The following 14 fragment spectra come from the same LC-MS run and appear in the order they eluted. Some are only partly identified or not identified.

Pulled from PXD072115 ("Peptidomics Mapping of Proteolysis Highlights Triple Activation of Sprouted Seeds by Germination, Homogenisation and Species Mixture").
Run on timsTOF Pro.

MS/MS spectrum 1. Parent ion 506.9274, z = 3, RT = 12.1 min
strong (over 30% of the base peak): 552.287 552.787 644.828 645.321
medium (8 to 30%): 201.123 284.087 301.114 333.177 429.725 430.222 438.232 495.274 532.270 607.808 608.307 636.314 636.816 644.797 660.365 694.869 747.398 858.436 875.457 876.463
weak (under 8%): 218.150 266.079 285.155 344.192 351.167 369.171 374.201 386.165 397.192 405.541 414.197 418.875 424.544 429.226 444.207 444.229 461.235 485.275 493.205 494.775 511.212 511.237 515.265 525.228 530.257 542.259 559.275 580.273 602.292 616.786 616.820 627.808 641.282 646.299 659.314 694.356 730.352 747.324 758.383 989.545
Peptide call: EVGQDIQSKAQDAK selected as M+2 - 0.99
Peaks accounted for:
- a2+, 201.123
- y2+, 218.150
- internal VGQ, 285.155
- internal GQD, 301.114
- y3+, 333.177
- internal QSK, 344.192
- y7++, 374.201
- internal AQDA, 386.165
- b4+, 414.197
- y8-H2O++, 429.226
- y8-H2O++ 13C, 429.725
- y12+++, 430.222
- y8++, 438.232
- y4-NH3+, 444.207
- y4+, 461.235
- y9++, 494.775
- y9++ 13C, 495.274
- b5-H2O+, 511.212
- y5+, 532.270
- y10++, 552.287
- y10++ 13C, 552.787
- y11-NH3++, 607.808
- y11-NH3++ 13C, 608.307
- y12-NH3++, 636.314
- y12-NH3++ 13C, 636.816
- y12++, 644.828
- y6+, 660.365
- y13++, 694.356
- y7+, 747.398
- y8-NH3+, 858.436
- y8+, 875.457
- y8+ 13C, 876.463

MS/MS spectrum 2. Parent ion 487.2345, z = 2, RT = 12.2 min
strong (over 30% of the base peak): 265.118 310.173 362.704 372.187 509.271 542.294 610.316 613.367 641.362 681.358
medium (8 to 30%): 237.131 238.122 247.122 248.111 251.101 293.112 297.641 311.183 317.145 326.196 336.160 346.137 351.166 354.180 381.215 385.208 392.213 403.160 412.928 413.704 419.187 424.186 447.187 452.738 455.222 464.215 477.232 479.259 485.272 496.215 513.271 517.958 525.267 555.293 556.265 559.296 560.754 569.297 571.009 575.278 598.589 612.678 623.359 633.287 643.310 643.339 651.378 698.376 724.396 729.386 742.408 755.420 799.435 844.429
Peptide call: EYATGAAYK - 0.99
Peaks accounted for:
- a2+, 265.118
- b2+, 293.112
- y2+, 310.173
- a3+, 336.160
- b3-H2O+, 346.137
- y3+, 381.215
- y8-H2O++, 413.704
- b4-H2O+, 447.187
- y5+, 509.271
- y6+, 610.316
- y7+, 681.358
- y8+, 844.429

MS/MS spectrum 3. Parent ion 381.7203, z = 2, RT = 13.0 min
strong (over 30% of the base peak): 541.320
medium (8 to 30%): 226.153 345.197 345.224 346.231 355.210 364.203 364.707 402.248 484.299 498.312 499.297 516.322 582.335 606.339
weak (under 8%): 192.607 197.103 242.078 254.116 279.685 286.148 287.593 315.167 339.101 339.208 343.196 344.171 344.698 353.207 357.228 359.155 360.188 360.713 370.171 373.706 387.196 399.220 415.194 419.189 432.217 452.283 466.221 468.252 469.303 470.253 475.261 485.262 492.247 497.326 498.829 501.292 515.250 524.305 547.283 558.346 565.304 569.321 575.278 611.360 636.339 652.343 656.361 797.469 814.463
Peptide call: GFGRIGR - 0.95
Peaks accounted for:
- b6-NH3++, 286.148
- y6-NH3++, 344.698
- y3+, 345.224
- y6++, 353.207
- y4-NH3+, 484.299
- y5-NH3+, 541.320
- y5+, 558.346

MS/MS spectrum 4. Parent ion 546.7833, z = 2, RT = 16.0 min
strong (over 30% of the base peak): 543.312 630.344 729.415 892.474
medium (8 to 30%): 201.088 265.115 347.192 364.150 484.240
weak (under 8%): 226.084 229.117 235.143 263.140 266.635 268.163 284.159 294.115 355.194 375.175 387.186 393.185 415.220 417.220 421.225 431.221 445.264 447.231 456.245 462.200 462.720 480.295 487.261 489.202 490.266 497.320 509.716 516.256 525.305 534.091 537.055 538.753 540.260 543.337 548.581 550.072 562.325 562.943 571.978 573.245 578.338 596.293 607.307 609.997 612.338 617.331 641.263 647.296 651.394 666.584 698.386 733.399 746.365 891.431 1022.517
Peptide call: AEYVSPVAEK - 0.99
Peaks accounted for:
- b2+, 201.088
- internal YV-CO, 235.143
- internal YV, 263.140
- internal PVA, 268.163
- internal VSP, 284.159
- y3+, 347.192
- internal SPVA, 355.194
- b3+, 364.150
- y5-H2O+, 525.305
- y5+, 543.312
- y6-H2O+, 612.338
- y6+, 630.344
- b6+, 647.296
- y7+, 729.415
- b7+, 746.365
- y8+, 892.474

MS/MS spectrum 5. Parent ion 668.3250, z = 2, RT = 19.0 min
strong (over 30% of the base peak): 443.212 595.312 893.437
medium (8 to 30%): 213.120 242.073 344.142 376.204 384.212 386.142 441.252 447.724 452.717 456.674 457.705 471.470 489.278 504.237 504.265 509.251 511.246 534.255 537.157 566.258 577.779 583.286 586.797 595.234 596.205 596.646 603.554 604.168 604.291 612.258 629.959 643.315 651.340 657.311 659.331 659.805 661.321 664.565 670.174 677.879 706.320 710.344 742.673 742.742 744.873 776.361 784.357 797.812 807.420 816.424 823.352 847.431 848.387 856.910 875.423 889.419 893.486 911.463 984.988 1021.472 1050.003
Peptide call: VDLDPNSPTYSK - 0.60
Peaks accounted for:
- b4+, 443.212
- y5+, 595.312
- parent-H2O++, 659.331
- parent-NH3++, 659.805
- y8-H2O+, 875.423
- y8+, 893.437

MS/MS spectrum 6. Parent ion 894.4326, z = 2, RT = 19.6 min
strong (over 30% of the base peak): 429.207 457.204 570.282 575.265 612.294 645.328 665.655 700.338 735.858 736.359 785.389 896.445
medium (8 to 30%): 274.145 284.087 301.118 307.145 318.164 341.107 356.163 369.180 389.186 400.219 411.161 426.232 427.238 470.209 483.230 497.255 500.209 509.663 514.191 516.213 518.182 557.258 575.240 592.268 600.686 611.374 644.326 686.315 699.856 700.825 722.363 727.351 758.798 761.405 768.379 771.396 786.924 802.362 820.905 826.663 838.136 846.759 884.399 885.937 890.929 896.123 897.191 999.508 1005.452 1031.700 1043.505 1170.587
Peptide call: GNEGVIKTEDTPTGAVAE - 0.99
Peaks accounted for:
- b3-NH3+, 284.087
- b3+, 301.118
- y3+, 318.164
- b4-NH3+, 341.107
- internal PTGAV, 426.232
- a5+, 429.207
- b5+, 457.204
- b6+, 570.282
- b12-H2O++, 612.294
- y7+, 644.326
- b14++, 700.338
- y8-H2O+, 727.351
- b15++, 735.858
- b15++ 13C, 736.359
- b16++, 785.389
- b17++, 820.905
- parent-NH3++, 885.937
- b10+, 1043.505

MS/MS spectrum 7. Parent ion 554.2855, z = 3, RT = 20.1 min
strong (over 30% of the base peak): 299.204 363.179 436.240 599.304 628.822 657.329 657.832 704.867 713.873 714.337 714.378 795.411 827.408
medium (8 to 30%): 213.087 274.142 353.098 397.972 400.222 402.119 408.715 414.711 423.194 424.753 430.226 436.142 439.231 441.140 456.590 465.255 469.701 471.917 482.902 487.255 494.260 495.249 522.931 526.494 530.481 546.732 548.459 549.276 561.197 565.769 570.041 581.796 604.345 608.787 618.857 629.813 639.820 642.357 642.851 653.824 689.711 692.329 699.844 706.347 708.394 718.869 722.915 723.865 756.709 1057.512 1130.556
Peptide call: AYIGKAETLDYTSTK - 0.99
Peaks accounted for:
- b8-H2O++, 408.715
- internal KAET, 430.226
- y4+, 436.240
- b9-H2O++, 465.255
- y5+, 599.304
- b6+, 604.345
- y11++, 628.822
- y12++, 657.329
- y12++ 13C, 657.832
- y13-H2O++, 704.867
- y13++, 713.873
- y6+, 714.337
- y13++ 13C, 714.378
- y14++, 795.411
- y7+, 827.408
- y9+, 1057.512

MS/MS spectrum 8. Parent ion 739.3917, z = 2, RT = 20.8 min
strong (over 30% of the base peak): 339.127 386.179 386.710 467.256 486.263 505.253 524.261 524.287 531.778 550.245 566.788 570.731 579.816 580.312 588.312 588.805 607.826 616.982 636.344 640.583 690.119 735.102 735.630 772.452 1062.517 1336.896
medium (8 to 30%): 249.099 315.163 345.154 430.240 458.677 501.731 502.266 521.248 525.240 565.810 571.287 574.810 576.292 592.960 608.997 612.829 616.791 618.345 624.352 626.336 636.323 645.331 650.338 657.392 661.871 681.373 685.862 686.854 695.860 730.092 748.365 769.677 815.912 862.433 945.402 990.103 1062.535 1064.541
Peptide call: no confident match

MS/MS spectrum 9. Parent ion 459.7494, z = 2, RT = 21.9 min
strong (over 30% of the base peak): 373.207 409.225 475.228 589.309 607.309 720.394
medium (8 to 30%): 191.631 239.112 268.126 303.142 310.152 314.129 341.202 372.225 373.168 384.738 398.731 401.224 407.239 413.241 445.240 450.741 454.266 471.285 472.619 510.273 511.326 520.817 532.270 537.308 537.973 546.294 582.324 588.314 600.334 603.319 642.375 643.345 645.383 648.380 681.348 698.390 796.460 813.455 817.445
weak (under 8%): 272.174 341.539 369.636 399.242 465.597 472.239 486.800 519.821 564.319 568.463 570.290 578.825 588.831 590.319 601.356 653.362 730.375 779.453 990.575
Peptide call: TPLFSPEK - 0.99
Peaks accounted for:
- y3+, 373.207
- y7++, 409.225
- parent-H2O++, 450.741
- b5+, 546.294
- y5+, 607.309
- b6+, 643.345
- y6+, 720.394
- y7+, 817.445

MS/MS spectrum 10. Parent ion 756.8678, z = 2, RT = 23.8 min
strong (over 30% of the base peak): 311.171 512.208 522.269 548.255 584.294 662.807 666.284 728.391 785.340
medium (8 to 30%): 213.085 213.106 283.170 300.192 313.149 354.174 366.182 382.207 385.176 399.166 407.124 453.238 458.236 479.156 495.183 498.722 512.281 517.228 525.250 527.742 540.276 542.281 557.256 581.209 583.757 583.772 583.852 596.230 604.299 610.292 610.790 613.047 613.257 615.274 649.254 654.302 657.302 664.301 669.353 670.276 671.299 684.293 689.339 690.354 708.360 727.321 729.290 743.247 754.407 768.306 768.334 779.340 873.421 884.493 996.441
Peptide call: NNPDATATPGGVAASVA - 0.90
Peaks accounted for:
- internal PGGV, 311.171
- internal TPGG, 313.149
- internal PGGVA, 382.207
- b5-NH3+, 495.183
- b5+, 512.208
- internal PDATAT, 557.256
- b6-NH3+, 596.230
- b6+, 613.257
- b7-H2O+, 666.284
- b7+, 684.293
- y9+, 728.391
- b8+, 785.340
- b11+, 996.441

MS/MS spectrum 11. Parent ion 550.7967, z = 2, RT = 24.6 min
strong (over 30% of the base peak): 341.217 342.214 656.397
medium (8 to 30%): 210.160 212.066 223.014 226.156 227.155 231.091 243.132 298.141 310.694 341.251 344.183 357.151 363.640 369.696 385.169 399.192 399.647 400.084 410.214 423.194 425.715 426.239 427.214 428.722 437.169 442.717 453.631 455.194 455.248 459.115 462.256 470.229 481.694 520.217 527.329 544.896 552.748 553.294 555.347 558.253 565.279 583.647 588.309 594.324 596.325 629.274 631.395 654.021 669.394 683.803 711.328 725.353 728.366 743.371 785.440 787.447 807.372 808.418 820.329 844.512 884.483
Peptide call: SDLETTIPKP - 0.90
Peaks accounted for:
- y2-H2O+, 226.156
- b3-H2O+, 298.141
- y3+, 341.217
- internal LET, 344.183
- y5+, 555.347
- b6-H2O+, 629.274
- y6+, 656.397
- y7+, 785.440

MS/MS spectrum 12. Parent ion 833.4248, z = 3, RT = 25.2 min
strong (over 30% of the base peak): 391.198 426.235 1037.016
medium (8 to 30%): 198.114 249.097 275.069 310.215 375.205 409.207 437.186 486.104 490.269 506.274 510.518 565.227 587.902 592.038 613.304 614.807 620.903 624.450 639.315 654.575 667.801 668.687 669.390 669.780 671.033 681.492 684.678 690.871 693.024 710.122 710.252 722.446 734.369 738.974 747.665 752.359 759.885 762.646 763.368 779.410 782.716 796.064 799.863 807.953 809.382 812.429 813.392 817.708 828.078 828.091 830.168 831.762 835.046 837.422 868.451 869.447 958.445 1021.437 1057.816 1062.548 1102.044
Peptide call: TPVQPATMPSEKIQNLGSEVPM[Oxidation]K - 0.60
Peaks accounted for:
- y3+, 391.198
- b4-NH3+, 409.207
- b4+, 426.235
- y4+, 490.269
- b13++, 690.871
- y20+++, 734.369
- y7+, 763.368
- y14-H2O++, 779.410
- b8-NH3+, 809.382
- b16++, 868.451
- y19++, 1037.016

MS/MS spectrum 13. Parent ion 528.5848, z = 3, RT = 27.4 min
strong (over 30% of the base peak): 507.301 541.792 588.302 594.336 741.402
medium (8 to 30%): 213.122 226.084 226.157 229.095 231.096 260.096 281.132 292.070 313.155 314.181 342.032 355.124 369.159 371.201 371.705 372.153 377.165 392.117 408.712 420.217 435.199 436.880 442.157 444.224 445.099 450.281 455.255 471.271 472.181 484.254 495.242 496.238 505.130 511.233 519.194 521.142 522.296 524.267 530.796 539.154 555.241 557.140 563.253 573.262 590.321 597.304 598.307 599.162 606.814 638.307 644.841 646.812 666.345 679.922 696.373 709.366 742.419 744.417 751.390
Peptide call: EENEGGNIFSGFKR - 0.90
Peaks accounted for:
- a2+, 231.096
- b3-H2O+, 355.124
- y6++, 371.201
- y3+, 450.281
- y4+, 507.301
- y10++, 541.792
- y5+, 594.336
- y11-H2O++, 597.304
- y6+, 741.402

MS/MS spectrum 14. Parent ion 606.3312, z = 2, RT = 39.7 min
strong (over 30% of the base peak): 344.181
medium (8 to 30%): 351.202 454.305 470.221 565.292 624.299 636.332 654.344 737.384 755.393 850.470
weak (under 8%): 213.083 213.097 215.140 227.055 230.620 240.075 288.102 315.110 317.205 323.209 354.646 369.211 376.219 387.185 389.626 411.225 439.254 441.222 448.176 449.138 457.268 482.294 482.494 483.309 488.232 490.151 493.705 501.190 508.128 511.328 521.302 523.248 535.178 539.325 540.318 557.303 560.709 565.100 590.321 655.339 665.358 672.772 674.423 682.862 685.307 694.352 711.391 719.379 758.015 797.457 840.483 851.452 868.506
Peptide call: PGLTIGDTIPDL - 0.99
Peaks accounted for:
- internal LT, 215.140
- y3+, 344.181
- b4-H2O+, 351.202
- b4+, 369.211
- internal TIGD, 387.185
- y4-H2O+, 439.254
- a5+, 454.305
- y4+, 457.268
- b5+, 482.294
- b6-H2O+, 521.302
- b6+, 539.325
- b7-H2O+, 636.332
- b7+, 654.344
- y6-H2O+, 655.339
- b8-H2O+, 737.384
- b8+, 755.393
- b9-H2O+, 850.470